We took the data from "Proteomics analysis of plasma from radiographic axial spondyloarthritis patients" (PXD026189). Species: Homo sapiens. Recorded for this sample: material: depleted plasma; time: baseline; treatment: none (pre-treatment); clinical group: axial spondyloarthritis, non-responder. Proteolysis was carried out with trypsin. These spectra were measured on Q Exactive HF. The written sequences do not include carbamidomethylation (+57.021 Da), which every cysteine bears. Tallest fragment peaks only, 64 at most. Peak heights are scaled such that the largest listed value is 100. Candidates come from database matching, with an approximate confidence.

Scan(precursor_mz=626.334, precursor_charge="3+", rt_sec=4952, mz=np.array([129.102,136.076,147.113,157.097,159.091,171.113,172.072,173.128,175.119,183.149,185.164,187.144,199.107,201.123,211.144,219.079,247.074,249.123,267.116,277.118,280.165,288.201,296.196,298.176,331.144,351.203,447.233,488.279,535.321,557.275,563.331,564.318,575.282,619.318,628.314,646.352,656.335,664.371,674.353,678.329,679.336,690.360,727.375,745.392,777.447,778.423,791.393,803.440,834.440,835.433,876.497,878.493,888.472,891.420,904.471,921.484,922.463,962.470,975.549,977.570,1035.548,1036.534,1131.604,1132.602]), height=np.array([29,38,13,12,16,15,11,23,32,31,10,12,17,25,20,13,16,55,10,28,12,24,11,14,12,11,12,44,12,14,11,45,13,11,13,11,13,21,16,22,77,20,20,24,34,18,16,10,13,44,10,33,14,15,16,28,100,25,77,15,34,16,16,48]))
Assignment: VTLTCVAPLSGVDFQ[Deamidated]LR (strong)
Modifications: deamidation on Q15; Elemental formula: C83H137N21O26S; Monoisotopic mass: 1875.9764 Da; Matched intensity: 40%; Bonds covered: 11 of 16; Protein: Alpha-1B-glycoprotein (A1BG, P04217); Position in protein: 228-244; Organism: Homo sapiens; Residues the ladder does not order: V1-T2, L3-C5, G11-V12, F14-Q15
Peak annotations: {"y1": 175.119, "y2": 288.201, "y4": 564.318, "y5": 679.336, "y7": 835.433, "y8": 922.463, "y9": 1035.548, "y10": 1132.602, "b2": 201.123, "b5": 575.282, "b6": 674.353, "b7": 745.392, "b3-H2O": 296.196, "b5-H2O": 557.275, "b6-H2O": 656.335, "b7-H2O": 727.375, "a2": 173.128, "internal-PLS-H2O": 280.165, "internal-PLS": 298.176, "internal-CVA": 331.144}